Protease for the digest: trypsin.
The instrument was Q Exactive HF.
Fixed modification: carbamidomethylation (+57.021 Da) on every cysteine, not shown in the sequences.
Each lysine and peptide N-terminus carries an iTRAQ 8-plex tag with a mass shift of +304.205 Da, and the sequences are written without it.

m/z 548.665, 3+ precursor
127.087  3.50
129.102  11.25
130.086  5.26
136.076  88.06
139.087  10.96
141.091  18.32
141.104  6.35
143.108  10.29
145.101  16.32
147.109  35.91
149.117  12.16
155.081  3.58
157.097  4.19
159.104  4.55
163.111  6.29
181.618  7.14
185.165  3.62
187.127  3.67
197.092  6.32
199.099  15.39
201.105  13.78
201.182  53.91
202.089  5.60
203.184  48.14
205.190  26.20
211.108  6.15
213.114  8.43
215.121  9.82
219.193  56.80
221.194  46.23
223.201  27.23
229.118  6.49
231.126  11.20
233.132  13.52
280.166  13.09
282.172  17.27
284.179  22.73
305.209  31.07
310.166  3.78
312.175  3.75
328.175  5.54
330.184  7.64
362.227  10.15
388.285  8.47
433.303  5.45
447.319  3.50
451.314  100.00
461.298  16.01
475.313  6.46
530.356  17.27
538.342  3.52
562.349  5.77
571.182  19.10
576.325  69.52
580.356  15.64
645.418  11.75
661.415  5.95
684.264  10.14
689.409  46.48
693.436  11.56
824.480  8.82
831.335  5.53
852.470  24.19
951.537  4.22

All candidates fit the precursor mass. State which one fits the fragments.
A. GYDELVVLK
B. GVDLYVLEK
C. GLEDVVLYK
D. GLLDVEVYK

Result: B, GVDLYVLEK. b and y ion matches: 2 for A, 9 for B, 3 for C and 3 for D.

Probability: 99%
Marked peaks:
136.08,immonium Y
305.21,intact tag
362.23,b1
433.30,a2
451.31,y1
461.30,b2
562.35,y2-18
576.33,b3
580.36,y2
661.42,a4
689.41,b4
693.44,y3
824.48,a5
852.47,b5
951.54,b6